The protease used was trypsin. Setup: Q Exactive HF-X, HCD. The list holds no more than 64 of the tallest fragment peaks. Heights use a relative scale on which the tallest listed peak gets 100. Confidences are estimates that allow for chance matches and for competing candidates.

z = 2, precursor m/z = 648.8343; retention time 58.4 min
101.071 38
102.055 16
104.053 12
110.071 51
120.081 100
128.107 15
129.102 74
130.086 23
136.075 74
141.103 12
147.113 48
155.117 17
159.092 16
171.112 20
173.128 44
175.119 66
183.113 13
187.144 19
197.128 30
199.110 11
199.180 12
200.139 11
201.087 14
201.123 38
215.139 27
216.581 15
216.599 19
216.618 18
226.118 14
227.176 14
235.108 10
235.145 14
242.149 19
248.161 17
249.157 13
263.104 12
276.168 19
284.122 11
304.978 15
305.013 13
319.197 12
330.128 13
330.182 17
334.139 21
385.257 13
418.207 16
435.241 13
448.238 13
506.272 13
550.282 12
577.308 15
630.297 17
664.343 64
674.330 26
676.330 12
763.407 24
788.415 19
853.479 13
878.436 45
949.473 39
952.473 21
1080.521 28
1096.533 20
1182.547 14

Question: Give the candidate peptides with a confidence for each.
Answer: VTFADVSAAPYR [99%]

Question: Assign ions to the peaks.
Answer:
120.081	immonium F
136.075	immonium Y
175.119	y1
664.343	y6
878.436	y8
173.128	a2
949.473	y9
201.123	b2
763.407	y7
334.139	FAD internal
1096.533	y10
330.182	b3-H2O
418.207	y3-NH3
577.308	y5
506.272	y4
183.113	b2-H2O

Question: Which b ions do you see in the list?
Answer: b2.

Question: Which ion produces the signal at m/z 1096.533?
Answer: m/z 1096.533 is y10: the last 10 residues (FADVSAAPYR), charge 1+.